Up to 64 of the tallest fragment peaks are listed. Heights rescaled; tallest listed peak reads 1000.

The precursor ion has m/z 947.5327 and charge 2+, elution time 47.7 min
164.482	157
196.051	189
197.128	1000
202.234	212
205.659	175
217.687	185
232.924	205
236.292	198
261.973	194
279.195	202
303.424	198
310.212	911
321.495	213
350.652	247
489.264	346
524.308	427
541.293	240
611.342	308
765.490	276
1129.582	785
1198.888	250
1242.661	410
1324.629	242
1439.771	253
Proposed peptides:
  (+26)-IGLVDKIGGLNDAIAEAAK - tentative, 40%
  something else - tentative, 60%
Neutral mass: 1893.051 Da
Fragment matches: 197.128: b2, 310.212: b3, 1129.582: y12, 524.308: b5, 1242.661: y13, 489.264: y5, 611.342: b12++, 765.490: b7

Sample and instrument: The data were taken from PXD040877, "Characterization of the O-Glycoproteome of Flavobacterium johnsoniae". Organism(s): Flavobacterium johnsoniae UW101. Sample conditions: strain: UW101; extract: SDS-PAGE gel bands, trypsin digest. Digestion was done with trypsin. Acquired on Orbitrap Fusion Lumos.